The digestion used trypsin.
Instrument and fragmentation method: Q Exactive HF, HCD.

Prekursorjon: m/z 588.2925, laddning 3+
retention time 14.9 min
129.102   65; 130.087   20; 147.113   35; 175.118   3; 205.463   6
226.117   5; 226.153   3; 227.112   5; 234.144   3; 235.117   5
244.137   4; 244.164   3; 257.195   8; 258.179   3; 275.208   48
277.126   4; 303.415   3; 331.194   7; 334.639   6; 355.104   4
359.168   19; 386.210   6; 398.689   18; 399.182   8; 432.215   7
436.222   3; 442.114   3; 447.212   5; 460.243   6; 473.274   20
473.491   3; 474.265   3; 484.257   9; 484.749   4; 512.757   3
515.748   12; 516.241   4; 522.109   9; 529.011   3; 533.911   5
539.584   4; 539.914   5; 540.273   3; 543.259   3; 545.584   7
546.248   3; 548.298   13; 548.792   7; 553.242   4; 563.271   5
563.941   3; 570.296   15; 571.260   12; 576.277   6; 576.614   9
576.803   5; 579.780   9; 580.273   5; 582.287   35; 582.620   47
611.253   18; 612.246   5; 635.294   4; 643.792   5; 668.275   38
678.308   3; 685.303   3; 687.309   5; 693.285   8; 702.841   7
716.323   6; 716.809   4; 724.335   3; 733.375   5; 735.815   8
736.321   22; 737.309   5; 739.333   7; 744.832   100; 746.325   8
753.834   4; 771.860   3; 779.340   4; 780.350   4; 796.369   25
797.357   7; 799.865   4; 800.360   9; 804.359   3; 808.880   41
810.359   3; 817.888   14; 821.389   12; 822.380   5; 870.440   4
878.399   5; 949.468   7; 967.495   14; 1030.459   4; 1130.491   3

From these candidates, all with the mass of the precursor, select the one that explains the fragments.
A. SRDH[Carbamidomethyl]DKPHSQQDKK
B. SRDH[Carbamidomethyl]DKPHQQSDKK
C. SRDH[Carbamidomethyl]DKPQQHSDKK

B
Compare the matched b and y ions: 21 for A, 23 for B and 20 for C.

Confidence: 85%
Fragment ions:
* 129.102 = y1-H2O
* 130.087 = y1-NH3
* 147.113 = y1
* 226.153 = int KP
* 227.112 = b2-NH3
* 235.117 = int PH
* 244.137 = b2
* 257.195 = y2-H2O
* 258.179 = y2-NH3
* 275.208 = y2
* 277.126 = b4++
* 334.639 = b5++
* 359.168 = b3
* 398.689 = b6++
* 447.212 = b7++
* 460.243 = y4-NH3
* 484.257 = y8++
* 515.748 = b8++
* 548.298 = y9++
* 553.242 = b4
* 571.260 = b9-NH3++
* 579.780 = b9++
* 582.287 = parent-H2O+++
* 582.620 = parent-NH3+++
* 635.294 = b10-NH3++
* 643.792 = b10++
* 668.275 = b5
* 678.308 = b11-H2O++
* 687.309 = b11++
* 702.841 = y11++
* 733.375 = y6
* 735.815 = b12-H2O++
* 736.321 = b12-NH3++
* 744.832 = b12++
* 779.340 = b6-NH3
* 796.369 = b6
* 799.865 = b13-H2O++
* 800.360 = b13-NH3++
* 808.880 = b13++
* 870.440 = y7
* 949.468 = y8-H2O
* 967.495 = y8